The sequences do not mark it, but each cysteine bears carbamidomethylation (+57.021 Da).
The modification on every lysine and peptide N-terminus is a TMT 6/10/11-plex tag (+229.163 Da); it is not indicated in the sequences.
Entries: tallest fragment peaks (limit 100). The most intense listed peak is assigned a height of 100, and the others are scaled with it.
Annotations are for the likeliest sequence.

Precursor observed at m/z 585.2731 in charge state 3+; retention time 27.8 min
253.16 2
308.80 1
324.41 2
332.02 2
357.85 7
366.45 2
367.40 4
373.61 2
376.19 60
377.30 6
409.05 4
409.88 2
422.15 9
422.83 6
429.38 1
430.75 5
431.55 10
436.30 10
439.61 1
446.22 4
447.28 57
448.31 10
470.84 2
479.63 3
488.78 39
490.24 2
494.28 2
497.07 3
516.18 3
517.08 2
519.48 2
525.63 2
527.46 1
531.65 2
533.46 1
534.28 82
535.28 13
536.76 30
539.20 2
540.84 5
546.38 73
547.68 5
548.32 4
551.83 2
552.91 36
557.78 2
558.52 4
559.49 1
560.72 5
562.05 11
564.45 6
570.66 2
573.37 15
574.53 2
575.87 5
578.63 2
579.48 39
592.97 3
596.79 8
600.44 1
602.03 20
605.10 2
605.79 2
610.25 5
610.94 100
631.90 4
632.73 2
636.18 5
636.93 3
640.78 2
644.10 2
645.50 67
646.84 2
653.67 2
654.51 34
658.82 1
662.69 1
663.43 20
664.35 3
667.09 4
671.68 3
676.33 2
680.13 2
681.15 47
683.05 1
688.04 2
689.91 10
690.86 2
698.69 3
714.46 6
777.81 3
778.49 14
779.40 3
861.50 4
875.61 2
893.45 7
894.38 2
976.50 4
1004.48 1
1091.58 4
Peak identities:
376.19  y1
377.30  y1 M+1
422.15  b5-H2O²⁺
431.55  b5²⁺
436.30  b2-H2O
447.28  y2
448.31  y2 M+1
488.78  b6²⁺
534.28  y3
535.28  y3 M+1
546.38  b7²⁺
552.91  precursor-H3PO4³⁺
562.05  b8-H3PO4²⁺
579.48  precursor-H2O³⁺
610.94  b8²⁺
645.50  y10-H3PO4²⁺ or b9-H2O²⁺
654.51  b9²⁺
663.43  y4
664.35  y4 M+1
689.91  b10²⁺
778.49  y5
779.40  y5 M+1
861.50  b5
893.45  y6
894.38  y6 M+1
976.50  b6
1091.58  b7
Suggested sequence: HSPT(ph)EDDESAK
ID confidence: 50%
Lower-ranked matches: HS(ph)PTEDDESAK [50%]
The site of the modification is ambiguous.
Taxon: Mus musculus | Precursor neutral mass: 1752.797 Da

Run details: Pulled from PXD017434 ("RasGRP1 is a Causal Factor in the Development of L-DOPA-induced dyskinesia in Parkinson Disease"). organism=Mus musculus. Striatum lysed in RIPA, acetone precipitated, reduced/alkylated, trypsin digested, TMT labelled and pooled; phosphopeptides enriched with Fe-NTA; nanoLC on PepMap C18 (240 min gradient), Orbitrap Fusion SPS-MS3. Recorded for this sample: material: striatum; treatment: L-DOPA; extract: phosphopeptide enrichment (Fe-NTA). The proteins had been digested by trypsin. Fragmentation by CID; spectra measured on Orbitrap Fusion. The fragment scans are low resolution (about ±0.5 m/z).